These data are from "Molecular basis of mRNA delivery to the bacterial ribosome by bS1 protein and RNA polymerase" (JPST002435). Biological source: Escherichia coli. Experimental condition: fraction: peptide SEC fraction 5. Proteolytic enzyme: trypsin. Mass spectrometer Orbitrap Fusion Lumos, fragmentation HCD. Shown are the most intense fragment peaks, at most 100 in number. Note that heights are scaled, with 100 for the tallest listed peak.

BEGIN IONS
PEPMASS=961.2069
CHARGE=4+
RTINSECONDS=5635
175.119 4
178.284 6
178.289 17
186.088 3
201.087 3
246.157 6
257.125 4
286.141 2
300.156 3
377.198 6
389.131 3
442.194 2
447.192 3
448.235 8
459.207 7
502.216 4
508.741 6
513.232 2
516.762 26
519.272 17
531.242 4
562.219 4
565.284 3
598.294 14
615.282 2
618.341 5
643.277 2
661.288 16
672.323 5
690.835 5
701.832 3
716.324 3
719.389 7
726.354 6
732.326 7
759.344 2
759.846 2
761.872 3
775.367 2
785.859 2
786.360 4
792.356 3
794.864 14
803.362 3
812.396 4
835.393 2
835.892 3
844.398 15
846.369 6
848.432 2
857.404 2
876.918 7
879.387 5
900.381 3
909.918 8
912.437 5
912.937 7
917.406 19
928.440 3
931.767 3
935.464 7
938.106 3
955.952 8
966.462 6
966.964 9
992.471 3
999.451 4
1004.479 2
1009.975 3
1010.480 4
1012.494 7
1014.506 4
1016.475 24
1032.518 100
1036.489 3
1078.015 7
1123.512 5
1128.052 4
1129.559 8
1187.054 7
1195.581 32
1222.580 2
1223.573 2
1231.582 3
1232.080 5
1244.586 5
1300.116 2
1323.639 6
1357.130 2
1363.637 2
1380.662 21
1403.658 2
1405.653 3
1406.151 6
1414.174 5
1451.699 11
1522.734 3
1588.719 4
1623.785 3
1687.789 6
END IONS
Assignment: AEVM[Oxidation]DVANAVLDGTDAVMLSAETAAGQYPSETVAAMAR, very strong, 99%
PTMs: oxidation on M4 | Calculated mass: 3840.7856 Da | Mass error: +3.4 ppm | Backbone bonds with an ion: 33 of 37 | Protein: Pyruvate kinase II (pykA, P21599) | Protein positions: 299-336 | Organism: Escherichia coli | Observed mass: 3840.798 Da | Order not fixed by the main ion series: A1-E2, G13-A16
Explained peaks: 1032.518 is y10 | 1195.581 is y11 | 516.762 is y10^2 | 1016.475 is b10 | 1380.662 is y13 | 917.406 is b9 | 519.272 is y5 | 661.288 is b6 | 598.294 is y11^2 | 1451.699 is y14 | 955.952 is y19^2 | 1129.559 is b11 | 448.235 is y4 | 876.918 is y17^2 | 719.389 is y7 | 1078.015 is y21^2 | 912.937 is y18^2 13C | 732.326 is b7 | 935.464 is y9 | 1012.494 is y20^2 | 846.369 is b8 | 377.198 is y3 | 1323.639 is y12 | 1687.789 is b17 | 726.354 is y14^2 | 246.157 is y2 | 912.437 is y18^2 | 618.341 is y6 | 1244.586 is b12 | 690.835 is y13^2 | 812.396 is y16^2 | 257.125 is internal ANA | 1014.506 is y10-18 | 1588.719 is b16 | 562.219 is b5 | 999.451 is b10-17 | 175.119 is y1 | 201.087 is b2 | 761.872 is y15^2 | 186.088 is internal AN | 300.156 is b3 | 900.381 is b9-17 | 1522.734 is y15 | 447.192 is b4 | 389.131 is internal DGTD | 1623.785 is y16 | 848.432 is y8 | 1357.130 is y27^2 | 643.277 is b6-18 | 286.141 is internal DVA | 1363.637 is y13-17